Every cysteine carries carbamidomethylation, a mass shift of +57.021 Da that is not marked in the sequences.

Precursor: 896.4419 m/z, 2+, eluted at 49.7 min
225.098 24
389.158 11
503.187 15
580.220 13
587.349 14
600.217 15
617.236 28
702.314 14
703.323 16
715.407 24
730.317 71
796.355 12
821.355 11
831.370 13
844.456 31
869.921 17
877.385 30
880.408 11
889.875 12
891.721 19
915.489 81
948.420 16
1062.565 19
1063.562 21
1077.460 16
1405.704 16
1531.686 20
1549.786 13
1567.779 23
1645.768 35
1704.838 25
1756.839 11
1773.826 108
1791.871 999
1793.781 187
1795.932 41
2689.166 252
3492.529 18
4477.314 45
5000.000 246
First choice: SHYDNLFAEQVNNIK
Match confidence: secure, 99%
Formula: C79H118N22O26
Calculated mass: 1790.8588 Da
Intensity explained: 58%
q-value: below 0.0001
Measured neutral mass: 1790.869 Da
Order not fixed by the main ion series: Y3-D4, V11-I14
Assigned peaks: 587.349 y5; 715.407 y6; 844.456 y7; 915.489 y8; 1062.565 y9; 1567.779 y13; 1704.838 y14; 225.098 b2; 503.187 b4; 617.236 b5; 730.317 b6; 877.385 b7; 948.420 b8; 1077.460 b9; 1645.768 b14; 1549.786 y13-H2O; 600.217 b5-NH3; 1791.871 precursor; 1063.562 y9 13C

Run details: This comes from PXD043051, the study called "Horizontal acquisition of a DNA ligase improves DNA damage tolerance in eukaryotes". The sample comes from Adineta vaga. Recorded for this sample: material: whole animal soluble protein extract. Digestion of the proteins employed trypsin. Run on timsTOF Pro.